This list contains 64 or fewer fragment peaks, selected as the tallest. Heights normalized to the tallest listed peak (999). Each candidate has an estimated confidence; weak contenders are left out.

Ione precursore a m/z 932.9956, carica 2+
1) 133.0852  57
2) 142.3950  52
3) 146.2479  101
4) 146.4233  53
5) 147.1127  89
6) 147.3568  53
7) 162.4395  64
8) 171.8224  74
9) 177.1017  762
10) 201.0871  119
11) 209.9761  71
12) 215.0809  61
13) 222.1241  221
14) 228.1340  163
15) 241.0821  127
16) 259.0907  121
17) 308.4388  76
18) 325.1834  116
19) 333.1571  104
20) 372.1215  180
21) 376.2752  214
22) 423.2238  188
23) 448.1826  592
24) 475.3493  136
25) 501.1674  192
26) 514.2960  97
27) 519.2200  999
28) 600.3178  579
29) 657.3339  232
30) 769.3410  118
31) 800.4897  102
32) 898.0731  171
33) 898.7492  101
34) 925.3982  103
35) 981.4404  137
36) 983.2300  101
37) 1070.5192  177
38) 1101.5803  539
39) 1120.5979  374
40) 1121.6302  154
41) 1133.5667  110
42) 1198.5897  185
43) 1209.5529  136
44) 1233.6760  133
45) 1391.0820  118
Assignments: 147.1127 is y1 | 423.2238 is y3 | 1120.5979 is y9 | 1233.6760 is y10 | 333.1571 is b2 | 448.1826 is b3 | 519.2200 is b4 | 177.1017 is a1
Proposed peptides: {"[Carbamidomethyl]-FQDALINQIQTIFEK": 0.75}

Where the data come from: The sample: organism: Helicobacter pylori. Peptides were generated by digestion with trypsin.